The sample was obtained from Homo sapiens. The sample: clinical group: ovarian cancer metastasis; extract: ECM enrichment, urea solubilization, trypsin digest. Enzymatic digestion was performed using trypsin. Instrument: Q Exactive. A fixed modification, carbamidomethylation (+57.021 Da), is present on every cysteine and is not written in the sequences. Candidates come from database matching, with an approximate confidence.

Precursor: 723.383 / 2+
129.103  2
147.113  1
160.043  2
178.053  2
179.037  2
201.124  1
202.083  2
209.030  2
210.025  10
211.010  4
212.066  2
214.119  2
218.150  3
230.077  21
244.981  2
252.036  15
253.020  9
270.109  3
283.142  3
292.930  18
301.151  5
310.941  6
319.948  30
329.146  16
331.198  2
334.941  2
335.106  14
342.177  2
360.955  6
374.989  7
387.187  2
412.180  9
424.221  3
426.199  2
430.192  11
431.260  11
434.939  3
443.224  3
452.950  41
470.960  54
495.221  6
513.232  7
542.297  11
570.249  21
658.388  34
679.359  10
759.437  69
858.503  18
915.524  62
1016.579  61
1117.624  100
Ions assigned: 147.113 y1, 218.150 y2, 431.260 y4, 658.388 y7, 759.437 y8, 858.503 y9, 915.524 y10, 1016.579 y11, 1117.624 y12, 230.077 b2, 329.146 b3, 430.192 b4, 129.103 y1-H2O, 201.124 y2-NH3, 212.066 b2-H2O, 412.180 b4-H2O, 513.232 b5-H2O, 570.249 b6-H2O, 202.083 a2, 301.151 a3, 214.119 int VN, 342.177 int GAVN
ID: (carb)-DAVTTGVTGAVNVAK
Estimated confidence: fair, 80%
Lower-ranked matches: none of these (speculative, 20%)